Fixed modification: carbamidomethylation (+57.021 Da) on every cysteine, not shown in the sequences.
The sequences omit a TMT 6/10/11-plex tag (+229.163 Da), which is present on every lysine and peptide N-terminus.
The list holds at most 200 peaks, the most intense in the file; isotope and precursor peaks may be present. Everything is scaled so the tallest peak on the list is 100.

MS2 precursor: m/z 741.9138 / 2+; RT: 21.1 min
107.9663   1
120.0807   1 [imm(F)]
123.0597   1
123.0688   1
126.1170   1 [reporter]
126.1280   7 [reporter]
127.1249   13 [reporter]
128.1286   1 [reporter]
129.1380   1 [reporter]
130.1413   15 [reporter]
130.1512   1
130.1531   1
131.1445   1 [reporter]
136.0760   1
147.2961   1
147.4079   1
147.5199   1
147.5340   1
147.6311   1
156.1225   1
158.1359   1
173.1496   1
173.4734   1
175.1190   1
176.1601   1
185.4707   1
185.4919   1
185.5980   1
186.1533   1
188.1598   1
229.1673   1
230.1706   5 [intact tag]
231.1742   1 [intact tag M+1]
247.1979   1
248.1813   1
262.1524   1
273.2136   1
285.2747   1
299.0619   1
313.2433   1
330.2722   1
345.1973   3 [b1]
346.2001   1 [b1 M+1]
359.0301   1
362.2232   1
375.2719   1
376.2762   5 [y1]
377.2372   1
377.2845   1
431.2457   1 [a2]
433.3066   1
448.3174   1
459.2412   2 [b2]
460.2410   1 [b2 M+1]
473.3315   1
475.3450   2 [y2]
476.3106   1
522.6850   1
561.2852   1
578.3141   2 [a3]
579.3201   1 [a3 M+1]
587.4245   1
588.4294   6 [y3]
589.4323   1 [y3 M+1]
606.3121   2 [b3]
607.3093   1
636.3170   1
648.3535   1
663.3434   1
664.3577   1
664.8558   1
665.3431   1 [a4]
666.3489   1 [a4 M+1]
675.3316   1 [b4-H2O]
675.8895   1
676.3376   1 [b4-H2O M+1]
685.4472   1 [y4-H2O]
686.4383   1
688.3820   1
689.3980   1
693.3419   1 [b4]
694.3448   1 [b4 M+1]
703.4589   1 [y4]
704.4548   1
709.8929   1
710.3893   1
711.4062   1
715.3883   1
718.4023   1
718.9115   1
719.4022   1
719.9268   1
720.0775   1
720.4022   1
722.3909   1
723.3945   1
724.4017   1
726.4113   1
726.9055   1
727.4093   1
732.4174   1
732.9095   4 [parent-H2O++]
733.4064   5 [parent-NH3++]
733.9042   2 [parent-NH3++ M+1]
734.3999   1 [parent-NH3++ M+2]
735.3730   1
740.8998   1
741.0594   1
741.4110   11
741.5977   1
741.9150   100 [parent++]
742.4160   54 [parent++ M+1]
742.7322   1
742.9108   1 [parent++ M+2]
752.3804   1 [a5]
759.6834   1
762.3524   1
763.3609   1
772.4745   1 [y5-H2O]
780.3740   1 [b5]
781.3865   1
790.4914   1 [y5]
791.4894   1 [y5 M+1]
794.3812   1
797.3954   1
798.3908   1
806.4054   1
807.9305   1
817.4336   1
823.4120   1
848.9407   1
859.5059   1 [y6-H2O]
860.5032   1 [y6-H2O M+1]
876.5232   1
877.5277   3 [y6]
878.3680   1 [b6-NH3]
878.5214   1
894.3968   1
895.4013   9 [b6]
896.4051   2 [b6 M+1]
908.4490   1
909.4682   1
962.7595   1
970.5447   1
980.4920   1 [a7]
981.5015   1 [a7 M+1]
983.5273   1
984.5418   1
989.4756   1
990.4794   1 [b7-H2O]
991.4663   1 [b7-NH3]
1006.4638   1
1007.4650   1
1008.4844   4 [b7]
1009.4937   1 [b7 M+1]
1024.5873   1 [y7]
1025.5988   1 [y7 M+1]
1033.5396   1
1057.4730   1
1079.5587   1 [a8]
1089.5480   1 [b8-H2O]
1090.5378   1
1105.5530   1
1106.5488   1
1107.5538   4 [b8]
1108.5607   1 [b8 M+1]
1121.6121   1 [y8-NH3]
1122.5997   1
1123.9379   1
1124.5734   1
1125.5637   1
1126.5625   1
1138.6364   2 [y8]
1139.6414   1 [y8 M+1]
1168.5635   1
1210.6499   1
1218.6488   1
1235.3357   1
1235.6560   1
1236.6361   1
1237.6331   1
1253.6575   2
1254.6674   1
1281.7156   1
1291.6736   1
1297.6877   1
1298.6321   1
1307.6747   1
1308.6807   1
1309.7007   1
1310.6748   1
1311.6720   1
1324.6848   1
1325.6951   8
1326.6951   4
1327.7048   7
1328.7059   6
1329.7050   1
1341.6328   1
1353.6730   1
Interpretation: DNFSSDLVK 0.99
Modifications: only the fixed ones
Molecular formula: C60[13C]8H109N13[15N]2O21
Precursor error: -0.1 ppm
Bond coverage: 8 of 8
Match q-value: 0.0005
Neutral mass: 1481.813 Da

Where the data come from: The sample was prepared from Chlamydomonas reinhardtii. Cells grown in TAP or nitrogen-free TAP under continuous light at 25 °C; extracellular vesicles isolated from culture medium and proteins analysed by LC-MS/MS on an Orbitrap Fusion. Sample details: material: extracellular vesicles from culture medium. Proteolytic enzyme: trypsin. Tandem mass spectra were obtained on Orbitrap Fusion by means of HCD fragmentation.